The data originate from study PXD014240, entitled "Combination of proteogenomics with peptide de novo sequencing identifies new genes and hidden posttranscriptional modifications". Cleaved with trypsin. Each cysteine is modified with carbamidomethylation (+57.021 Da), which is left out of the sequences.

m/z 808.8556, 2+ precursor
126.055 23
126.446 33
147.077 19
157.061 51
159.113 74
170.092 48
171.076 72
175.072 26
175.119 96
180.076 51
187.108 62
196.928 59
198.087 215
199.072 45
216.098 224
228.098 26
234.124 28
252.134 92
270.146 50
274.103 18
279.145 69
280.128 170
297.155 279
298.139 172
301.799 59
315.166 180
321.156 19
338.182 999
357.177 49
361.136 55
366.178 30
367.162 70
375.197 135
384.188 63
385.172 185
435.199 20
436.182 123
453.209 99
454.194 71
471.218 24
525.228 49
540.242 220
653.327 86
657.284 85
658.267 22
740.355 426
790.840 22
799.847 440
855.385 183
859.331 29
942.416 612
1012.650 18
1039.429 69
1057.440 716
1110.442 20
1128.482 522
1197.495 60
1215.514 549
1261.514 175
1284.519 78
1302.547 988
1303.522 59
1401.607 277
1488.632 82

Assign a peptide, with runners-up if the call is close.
{"QSVSSADSDSLSDYR": "99%"}

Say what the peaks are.
338.182 y(2); 1302.547 y(12); 1057.440 y(9); 942.416 y(8); 1215.514 y(11); 1128.482 y(10); 799.847 precursor-H2O^2; 740.355 y(6); 297.155 b(3)-H2O; 1401.607 y(13); 216.098 b(2); 540.242 y(4); 198.087 b(2)-H2O; 385.172 b(4)-NH3; 855.385 y(7); 315.166 b(3); 1261.514 b(13)-H2O; 298.139 b(3)-NH3; 436.182 y(3)-NH3; 453.209 y(3); 175.119 y(1); 653.327 y(5); 657.284 b(7)-H2O; 1488.632 y(14); 159.113 int SV-CO; 1039.429 y(9)-H2O; 384.188 b(4)-H2O; 187.108 int SV; 1197.495 y(11)-H2O; 361.136 int SSAD; 157.061 int SS-H2O; 199.072 b(2)-NH3; 175.072 int SS; 471.218 b(5)-H2O; 658.267 b(7)-NH3; 435.199 y(3)-H2O; 147.077 int SS-CO; 321.156 y(2)-NH3; 274.103 int SAD

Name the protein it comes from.
Developmental regulator flbA (SMACR_00901, A0A8S8ZN86), residues 468 to 482; number of other genes with the same peptide: 1.